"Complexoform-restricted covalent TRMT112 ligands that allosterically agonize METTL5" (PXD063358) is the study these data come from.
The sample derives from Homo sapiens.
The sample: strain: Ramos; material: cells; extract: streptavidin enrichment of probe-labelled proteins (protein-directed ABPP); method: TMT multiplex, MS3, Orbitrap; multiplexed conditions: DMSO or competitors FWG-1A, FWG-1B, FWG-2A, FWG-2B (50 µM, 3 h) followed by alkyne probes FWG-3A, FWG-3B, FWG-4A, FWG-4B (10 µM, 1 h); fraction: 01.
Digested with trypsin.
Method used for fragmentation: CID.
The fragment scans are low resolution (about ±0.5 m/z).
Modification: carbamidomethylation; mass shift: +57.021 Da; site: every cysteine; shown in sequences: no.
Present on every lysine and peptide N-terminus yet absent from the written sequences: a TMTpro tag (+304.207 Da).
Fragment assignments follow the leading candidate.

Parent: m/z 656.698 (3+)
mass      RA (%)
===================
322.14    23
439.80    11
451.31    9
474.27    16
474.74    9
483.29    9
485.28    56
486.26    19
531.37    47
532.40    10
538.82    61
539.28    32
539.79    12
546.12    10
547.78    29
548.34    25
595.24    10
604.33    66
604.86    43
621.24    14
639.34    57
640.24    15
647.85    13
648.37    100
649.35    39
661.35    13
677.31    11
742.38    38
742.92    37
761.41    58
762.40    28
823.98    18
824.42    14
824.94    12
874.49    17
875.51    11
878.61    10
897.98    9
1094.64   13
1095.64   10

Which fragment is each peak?
ion	m/z
y2	322.14
b5²⁺	439.80
b6-H2O²⁺	474.27
b6²⁺	483.29
y3	485.28
y3 13C	486.26
b2	531.37
b2 13C	532.40
b7-H2O²⁺	538.82
y8²⁺	546.12
b7²⁺	547.78
b8²⁺	604.33
y4	648.37
y4 13C	649.35
b9²⁺	661.35
b10²⁺	742.38
y5	761.41
y5 13C	762.40
b11²⁺	823.98
y6	874.49
y6 13C	875.51
b5	878.61
b12²⁺	897.98
b7	1094.64
b7 13C	1095.64

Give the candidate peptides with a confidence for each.
1. IIPSYSELIYYFR, probability 0.99

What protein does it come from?
Xaa-Arg dipeptidase (PM20D2, Q8IYS1), residues 264 to 276.

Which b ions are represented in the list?
b2, b5, b6, b7, b8, b9, b10, b11 and b12.